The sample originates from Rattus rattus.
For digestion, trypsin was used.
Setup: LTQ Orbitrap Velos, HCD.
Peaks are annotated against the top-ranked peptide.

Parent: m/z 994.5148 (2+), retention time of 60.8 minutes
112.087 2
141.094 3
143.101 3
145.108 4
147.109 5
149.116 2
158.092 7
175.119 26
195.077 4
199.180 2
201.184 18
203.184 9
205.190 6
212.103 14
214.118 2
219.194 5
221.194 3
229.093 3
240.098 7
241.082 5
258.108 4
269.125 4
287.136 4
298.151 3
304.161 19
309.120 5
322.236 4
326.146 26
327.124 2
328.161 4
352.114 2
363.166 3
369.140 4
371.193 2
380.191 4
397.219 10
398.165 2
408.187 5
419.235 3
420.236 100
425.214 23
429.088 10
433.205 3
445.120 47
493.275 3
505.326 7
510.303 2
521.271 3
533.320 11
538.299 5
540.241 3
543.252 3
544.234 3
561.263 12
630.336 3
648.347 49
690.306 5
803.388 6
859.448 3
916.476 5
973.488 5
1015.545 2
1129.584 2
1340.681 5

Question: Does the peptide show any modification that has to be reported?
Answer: Yes, it has an iTRAQ 8-plex tag on the N-terminus.

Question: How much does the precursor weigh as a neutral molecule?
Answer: Take the m/z, subtract 1.00728, multiply what remains by 2, and you get 1987.015 Da.

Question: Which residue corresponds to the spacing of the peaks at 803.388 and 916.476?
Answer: The spacing of 113.088 matches leucine or isoleucine (L/I), whose residue mass is 113.084.

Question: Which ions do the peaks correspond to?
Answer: {"y(1)": 175.119, "y(2)": 304.161, "y(3)": 433.205, "y(4)": 561.263, "y(5)": 690.306, "y(6)": 803.388, "y(7)": 916.476, "y(8)": 1015.545, "y(9)": 1129.584, "y(11)": 1340.681, "b(1)": 420.236, "b(2)": 533.320, "b(3)": 648.347, "b(5)": 859.448, "b(6)": 973.488, "y(1)-NH3": 158.092, "y(2)-NH3": 287.136, "y(4)-H2O": 543.252, "y(4)-NH3": 544.234, "b(3)-H2O": 630.336, "a(2)": 505.326, "internal-PN": 212.103, "internal-NV": 214.118, "internal-NN": 229.093, "internal-EQ-H2O": 240.098, "internal-EQ": 258.108, "internal-PNN": 326.146, "internal-DPN": 327.124, "internal-NNV": 328.161, "internal-IEQ": 371.193, "internal-PNNV": 425.214, "internal-PNNVI": 538.299, "imm R-NH3": 112.087}

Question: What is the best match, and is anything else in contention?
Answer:
* (itraq8)-DLDPNNVIIEQEER, probability 0.99

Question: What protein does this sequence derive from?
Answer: Zinc finger CCHC domain-containing protein 17 (Zcchc17, A6ISP0, Rattus norvegicus), residues 97 to 110.

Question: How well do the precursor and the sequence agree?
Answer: Theoretical m/z = 994.5155, thus error = -0.7 ppm.

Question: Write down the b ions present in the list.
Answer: b1, b2, b3, b5 and b6.